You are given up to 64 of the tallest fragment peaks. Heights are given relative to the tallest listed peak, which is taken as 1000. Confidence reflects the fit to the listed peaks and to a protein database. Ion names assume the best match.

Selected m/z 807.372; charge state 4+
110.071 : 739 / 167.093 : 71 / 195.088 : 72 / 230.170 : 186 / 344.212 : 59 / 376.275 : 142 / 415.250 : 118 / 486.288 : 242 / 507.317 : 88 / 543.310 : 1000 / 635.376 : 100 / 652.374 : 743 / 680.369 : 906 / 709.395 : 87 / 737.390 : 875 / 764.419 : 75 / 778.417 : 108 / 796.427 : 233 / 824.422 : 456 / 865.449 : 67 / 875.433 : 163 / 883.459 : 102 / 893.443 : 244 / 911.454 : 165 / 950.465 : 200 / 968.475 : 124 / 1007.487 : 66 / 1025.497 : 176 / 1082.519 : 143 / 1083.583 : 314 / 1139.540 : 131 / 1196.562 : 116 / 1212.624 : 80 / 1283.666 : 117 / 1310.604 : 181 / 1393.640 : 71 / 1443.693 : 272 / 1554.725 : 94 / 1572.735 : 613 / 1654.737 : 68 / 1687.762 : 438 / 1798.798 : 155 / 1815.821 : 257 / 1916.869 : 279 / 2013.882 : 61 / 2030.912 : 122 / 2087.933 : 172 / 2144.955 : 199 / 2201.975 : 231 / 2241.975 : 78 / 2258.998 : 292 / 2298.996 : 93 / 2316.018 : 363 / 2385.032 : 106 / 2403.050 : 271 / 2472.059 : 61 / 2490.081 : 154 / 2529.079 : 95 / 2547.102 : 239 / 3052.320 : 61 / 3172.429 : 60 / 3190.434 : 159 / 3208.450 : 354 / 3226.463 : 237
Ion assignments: 376.275 y_1 +K(+229.16); 507.317 y_2 +M; 635.376 y_3 +Q; 764.419 y_4 +E; 1083.583 y_6 +YR; 1212.624 y_7 +E; 1283.666 y_8 +A; 1443.693 y_9 +C(+57.02); 1572.735 y_10 +E; 1687.762 y_11 +D; 1815.821 y_12 +Q; 1916.869 y_13 +T; 2030.912 y_14 +N; 2087.933 y_15 +G; 2144.955 y_16 +G; 2201.975 y_17 +G; 2258.998 y_18 +G; 2316.018 y_19 +G; 2403.050 y_20 +S; 2490.081 y_21 +S; 2547.102 y_22 +G; 344.212 b_1 +(+229.16)-N; 415.250 b_2 +A; 486.288 b_3 +A; 543.310 b_4 +G; 680.369 b_5 +H; 737.390 b_6 +G; 824.422 b_7 +S; 911.454 b_8 +S; 968.475 b_9 +G; 1025.497 b_10 +G; 1082.519 b_11 +G; 1139.540 b_12 +G; 1196.562 b_13 +G; 1310.604 b_14 +N; 1654.737 b_17 +TQD; 1554.725 y_10-H2O; 1798.798 y_12-NH3; 2013.882 y_14-NH3; 2241.975 y_18-NH3; 2298.996 y_19-NH3; 2385.032 y_20-H2O; 2472.059 y_21-H2O; 2529.079 y_22-H2O; 893.443 b_8-H2O; 950.465 b_9-H2O; 1007.487 b_10-H2O; 1393.640 b_15-H2O; 652.374 a_5; 709.395 a_6; 796.427 a_7; 883.459 a_8; 3226.463 prec; 167.093 internal GH-CO; 195.088 internal GH; 110.071 Imm-H; 230.170 cleaved tag
Candidates, best first: {"(+229.16)-NAAGHGSSGGGGGNTQDEC(+57.02)AEYREQMK(+229.16)": 0.99}
Modifications: a TMT 6/10/11-plex tag on the N-terminus, carbamidomethylation on C19 and a TMT 6/10/11-plex tag on K27; Backbone bonds with an ion: 25 of 26; Neutral mass: 3225.459 Da; Residues the ladder does not order: Y22-R23

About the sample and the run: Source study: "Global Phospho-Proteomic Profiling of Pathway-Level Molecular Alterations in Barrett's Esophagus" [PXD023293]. The sample comes from Homo sapiens. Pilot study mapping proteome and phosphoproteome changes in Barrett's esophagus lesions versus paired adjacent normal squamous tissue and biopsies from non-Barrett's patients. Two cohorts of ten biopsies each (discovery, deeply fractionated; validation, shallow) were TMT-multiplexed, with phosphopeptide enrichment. Sample details: material: esophageal biopsy; multiplexed: Barrett's esophagus, paired adjacent normal and non-Barrett's control biopsies. enzyme=trypsin. The measurements were made on Q Exactive HF-X. Multiply charged fragments may be listed at their singly charged m/z, since the data were charge-deconvoluted.